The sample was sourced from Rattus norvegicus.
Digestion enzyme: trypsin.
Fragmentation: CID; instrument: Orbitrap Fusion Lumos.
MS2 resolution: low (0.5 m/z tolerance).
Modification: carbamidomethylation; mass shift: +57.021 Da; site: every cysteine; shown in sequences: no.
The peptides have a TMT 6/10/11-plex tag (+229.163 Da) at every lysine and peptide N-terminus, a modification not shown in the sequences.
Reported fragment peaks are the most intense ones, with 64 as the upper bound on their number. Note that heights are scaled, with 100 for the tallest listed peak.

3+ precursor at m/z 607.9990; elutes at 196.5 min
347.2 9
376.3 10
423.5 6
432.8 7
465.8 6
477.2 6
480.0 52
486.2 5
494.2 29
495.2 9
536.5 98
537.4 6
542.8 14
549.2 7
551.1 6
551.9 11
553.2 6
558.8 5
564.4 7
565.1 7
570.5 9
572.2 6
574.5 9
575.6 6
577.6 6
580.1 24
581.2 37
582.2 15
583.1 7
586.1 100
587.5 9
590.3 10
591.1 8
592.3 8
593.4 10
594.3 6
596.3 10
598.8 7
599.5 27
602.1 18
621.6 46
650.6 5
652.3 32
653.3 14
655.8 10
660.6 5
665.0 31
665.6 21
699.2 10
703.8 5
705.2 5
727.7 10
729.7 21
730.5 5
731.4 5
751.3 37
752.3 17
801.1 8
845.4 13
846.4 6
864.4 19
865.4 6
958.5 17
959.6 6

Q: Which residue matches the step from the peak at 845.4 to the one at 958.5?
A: Measured gap 113.1 versus residue mass 113.1: a match to leucine or isoleucine (L/I).

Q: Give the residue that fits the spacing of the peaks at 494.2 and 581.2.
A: Difference 87.0, in line with serine (S) (residue mass 87.0).

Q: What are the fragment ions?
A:
| m/z | ion |
|---|---|
| 347.2 | y3 |
| 494.2 | y4 |
| 581.2 | y5 |
| 652.3 | y6 |
| 751.3 | y7 |
| 376.3 | y7++ |
| 864.4 | y8 |
| 432.8 | y8++ |
| 845.4 | b6 |
| 958.5 | b7 |
| 480.0 | b7++ |
| 536.5 | b8++ |
| 586.1 | b9++ |
| 621.6 | b10++ |
| 665.0 | b11++ |
| 477.2 | y4-NH3 |
| 655.8 | b11-H2O++ |
| 495.2 | y4 M+1 |
| 582.2 | y5 M+1 |
| 653.3 | y6 M+1 |
| 752.3 | y7 M+1 |
| 846.4 | b6 M+1 |
| 865.4 | y8 M+1 |

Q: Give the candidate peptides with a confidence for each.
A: LASTENIIVASFDGR (firm)

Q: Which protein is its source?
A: Dipeptidyl peptidase 4 (Dpp4, P14740), residues 568 to 582.

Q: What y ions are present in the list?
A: y3, y4, y5, y6, y7 and y8.

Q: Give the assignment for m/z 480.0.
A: mz=480.0; ion=b7++; description=the first 7 residues (LASTENI), charge 2+

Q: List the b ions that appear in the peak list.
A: b6, b7, b8, b9, b10 and b11.